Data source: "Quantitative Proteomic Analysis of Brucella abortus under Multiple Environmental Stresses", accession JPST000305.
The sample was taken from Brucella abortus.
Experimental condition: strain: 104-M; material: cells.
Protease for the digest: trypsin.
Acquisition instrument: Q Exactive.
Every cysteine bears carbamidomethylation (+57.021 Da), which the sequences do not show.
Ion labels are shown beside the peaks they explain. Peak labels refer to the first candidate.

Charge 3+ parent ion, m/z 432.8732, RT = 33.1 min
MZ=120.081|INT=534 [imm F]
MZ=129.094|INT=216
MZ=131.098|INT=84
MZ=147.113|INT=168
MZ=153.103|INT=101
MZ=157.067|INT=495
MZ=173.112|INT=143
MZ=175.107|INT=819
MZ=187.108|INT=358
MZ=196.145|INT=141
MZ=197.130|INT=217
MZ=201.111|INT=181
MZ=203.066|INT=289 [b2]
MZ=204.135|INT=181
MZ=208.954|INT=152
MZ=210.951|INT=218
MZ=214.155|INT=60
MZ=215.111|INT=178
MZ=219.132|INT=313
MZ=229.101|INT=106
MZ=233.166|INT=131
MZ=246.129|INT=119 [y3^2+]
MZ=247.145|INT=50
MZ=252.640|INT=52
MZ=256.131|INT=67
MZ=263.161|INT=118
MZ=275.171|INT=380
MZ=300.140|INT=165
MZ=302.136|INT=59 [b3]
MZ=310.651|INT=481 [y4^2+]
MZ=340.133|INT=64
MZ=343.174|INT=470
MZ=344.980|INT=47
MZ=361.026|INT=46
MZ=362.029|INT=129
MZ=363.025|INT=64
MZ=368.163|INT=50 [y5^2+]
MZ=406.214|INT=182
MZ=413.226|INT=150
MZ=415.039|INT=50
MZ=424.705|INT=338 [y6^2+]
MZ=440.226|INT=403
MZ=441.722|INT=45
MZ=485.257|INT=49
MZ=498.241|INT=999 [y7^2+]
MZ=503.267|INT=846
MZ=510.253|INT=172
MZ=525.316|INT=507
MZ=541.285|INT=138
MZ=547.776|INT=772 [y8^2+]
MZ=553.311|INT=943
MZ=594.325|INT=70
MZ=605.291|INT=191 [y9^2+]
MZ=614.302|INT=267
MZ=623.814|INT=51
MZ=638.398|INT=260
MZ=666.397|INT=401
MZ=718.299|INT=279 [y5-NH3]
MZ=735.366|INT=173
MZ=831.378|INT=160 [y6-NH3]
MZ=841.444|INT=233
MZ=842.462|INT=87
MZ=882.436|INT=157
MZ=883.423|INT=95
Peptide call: SDVFLDECRR - 99%
Modifications: only the fixed ones
Theoretical neutral mass: 1295.5928 Da
Matched intensity: 28%
Bond coverage: 7 of 9
Organism: Brucella abortus
Neutral mass: 1295.598 Da
Residues whose order the peaks leave open: C8-R10
Likely co-fragmented peptide: QLLEAGVHFGHQTHR [z=4] - y3 413.23, y4 541.29, y6 735.37, y7 882.44